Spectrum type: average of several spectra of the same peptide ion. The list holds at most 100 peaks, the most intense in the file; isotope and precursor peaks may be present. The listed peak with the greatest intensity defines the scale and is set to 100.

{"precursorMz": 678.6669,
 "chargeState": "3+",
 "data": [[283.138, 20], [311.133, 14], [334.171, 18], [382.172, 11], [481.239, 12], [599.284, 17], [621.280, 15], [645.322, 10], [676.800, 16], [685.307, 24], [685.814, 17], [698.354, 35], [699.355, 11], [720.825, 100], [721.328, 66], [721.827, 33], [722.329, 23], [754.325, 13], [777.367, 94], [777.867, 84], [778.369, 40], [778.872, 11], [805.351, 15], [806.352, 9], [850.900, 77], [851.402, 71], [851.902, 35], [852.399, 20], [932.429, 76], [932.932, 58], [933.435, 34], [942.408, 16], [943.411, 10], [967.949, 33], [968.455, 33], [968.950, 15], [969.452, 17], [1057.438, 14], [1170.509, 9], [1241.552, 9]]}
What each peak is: 720.83 = y12++; 777.37 = y13++; 777.87 = y13++ 13C; 850.90 = y14++; 932.43 = y15++; 851.40 = y14++ 13C; 721.33 = y12++ 13C; 932.93 = y15++ 13C; 778.37 = y13++ 13C2; 851.90 = y14++ 13C2; 933.44 = y15++ 13C2; 967.95 = y16++; 968.46 = y16++ 13C; 721.83 = y12++ 13C2; 685.31 = y11++; 722.33 = y12++ 13C3; 852.40 = y14++ 13C3; 283.14 = internal YF-CO; 334.17 = b3; 969.45 = y16++ 13C3; 685.81 = y11++ 13C; 676.80 = y11-NH3++; 942.41 = y7; 968.95 = y16++ 13C2; 621.28 = y10++; 805.35 = y6; 311.13 = internal YF; 1057.44 = y8; 481.24 = b4; 382.17 = internal AYF; 778.87 = y13++ 13C3; 943.41 = y7 13C; 645.32 = y5; 1241.55 = y10; 1170.51 = y9; 806.35 = y6 13C
Assignment: VAYFIAQALDHC(cam)NLENR (confidence 99%)
Calculated mass: 2032.9789 Da
Intensity explained: 94%
Bond coverage: 12 of 16

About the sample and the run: Sample species: Zea mays. The fragments were produced by CID.